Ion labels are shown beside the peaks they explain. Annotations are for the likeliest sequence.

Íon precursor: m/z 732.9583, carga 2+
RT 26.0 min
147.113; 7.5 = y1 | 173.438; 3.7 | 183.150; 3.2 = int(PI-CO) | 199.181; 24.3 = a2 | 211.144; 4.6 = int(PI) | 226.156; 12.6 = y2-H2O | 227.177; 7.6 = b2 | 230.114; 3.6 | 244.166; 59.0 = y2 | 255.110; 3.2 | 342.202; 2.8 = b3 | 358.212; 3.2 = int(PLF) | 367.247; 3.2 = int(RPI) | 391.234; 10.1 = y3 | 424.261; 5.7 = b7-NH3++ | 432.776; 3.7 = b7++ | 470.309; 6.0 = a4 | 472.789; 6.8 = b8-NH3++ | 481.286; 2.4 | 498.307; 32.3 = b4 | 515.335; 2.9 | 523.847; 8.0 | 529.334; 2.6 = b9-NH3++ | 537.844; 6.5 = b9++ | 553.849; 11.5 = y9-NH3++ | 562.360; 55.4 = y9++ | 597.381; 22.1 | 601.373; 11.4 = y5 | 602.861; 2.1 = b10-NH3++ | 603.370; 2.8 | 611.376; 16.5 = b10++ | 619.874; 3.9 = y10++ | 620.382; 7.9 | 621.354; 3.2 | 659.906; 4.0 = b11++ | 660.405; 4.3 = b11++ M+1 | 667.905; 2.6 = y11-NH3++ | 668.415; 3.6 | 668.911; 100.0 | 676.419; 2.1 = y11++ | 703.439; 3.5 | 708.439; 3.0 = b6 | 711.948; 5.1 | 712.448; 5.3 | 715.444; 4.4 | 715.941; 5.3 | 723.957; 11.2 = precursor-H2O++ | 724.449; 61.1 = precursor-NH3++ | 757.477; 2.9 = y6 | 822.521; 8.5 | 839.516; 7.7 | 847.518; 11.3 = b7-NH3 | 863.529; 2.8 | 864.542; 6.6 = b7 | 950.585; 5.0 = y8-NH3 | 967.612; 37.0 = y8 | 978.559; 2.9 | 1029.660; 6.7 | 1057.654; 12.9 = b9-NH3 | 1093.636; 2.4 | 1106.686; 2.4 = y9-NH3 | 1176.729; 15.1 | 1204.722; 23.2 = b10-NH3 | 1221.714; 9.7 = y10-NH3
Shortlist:
#1 LIDRPIRPLFPK (confidence 0.99)
Calculated monoisotopic mass: 1463.8977 Da
Precursor error: +3.0 ppm
Matched intensity: 68%
Neutral mass: 1463.902 Da

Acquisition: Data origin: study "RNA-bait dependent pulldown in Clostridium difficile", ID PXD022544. Origin (species): Clostridioides difficile 630. Recorded for this sample: strain: 630; material: cell lysate; extract: RNA-bait pull-down eluate (streptavidin beads). The proteins were cleaved with trypsin. Peptides were fragmented with HCD and the spectra were recorded on Orbitrap Fusion.